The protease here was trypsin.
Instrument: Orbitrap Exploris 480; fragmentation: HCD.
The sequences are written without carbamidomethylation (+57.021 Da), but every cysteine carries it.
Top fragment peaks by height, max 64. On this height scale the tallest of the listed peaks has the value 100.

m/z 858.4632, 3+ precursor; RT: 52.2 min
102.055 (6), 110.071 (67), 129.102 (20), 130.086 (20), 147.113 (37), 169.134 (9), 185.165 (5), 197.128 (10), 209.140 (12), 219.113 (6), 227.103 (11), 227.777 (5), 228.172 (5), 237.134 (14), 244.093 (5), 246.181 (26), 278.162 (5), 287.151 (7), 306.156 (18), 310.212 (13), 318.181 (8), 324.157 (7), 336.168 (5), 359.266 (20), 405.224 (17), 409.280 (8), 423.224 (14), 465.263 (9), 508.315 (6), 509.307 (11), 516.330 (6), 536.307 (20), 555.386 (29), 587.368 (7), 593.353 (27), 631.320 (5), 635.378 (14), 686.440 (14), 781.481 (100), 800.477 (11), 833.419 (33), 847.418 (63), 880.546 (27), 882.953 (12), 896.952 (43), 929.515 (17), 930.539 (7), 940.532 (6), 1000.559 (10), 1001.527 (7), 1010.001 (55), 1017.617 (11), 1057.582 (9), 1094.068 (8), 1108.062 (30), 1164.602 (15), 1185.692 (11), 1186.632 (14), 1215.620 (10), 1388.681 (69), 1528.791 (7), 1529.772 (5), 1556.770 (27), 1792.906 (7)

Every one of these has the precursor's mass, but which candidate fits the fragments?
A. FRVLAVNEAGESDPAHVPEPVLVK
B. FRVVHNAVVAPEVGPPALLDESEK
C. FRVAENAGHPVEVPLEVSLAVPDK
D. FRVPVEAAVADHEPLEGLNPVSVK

The answer is A. Matched fragment ions of the b and y series: 27 for A, 3 for B, 2 for C and 3 for D.

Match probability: 0.99
Fragment annotation: 102.055 = imm(E), 110.071 = imm(H), 129.102 = y1-H2O, 130.086 = y1-NH3, 147.113 = y1, 169.134 = VP-CO internal, 197.128 = VP internal, 209.140 = HV-CO internal, 227.103 = PE internal, 228.172 = y2-H2O, 237.134 = HV internal, 244.093 = NE internal, 246.181 = y2, 287.151 = b2-NH3, 306.156 = PAH internal, 310.212 = PVL internal, 324.157 = PEP internal, 359.266 = y3, 405.224 = PAHV internal, 409.280 = PVLV internal, 423.224 = VPEP internal, 465.263 = b8^2+, 509.307 = y9^2+, 516.330 = b4, 536.307 = PEPVL internal, 555.386 = y5, 587.368 = b5, 593.353 = y11^2+, 631.320 = PAHVPE internal, 635.378 = PEPVLV internal, 686.440 = b6, 781.481 = y7, 800.477 = b7, 847.418 = b16^2+, 880.546 = y8, 896.952 = b17^2+, 929.515 = b8, 1000.559 = b9, 1010.001 = b19^2+, 1017.617 = y9, 1057.582 = b10, 1108.062 = b21^2+, 1164.602 = b22^2+, 1185.692 = y11, 1186.632 = b11, 1388.681 = b13, 1556.770 = b15, 1792.906 = b17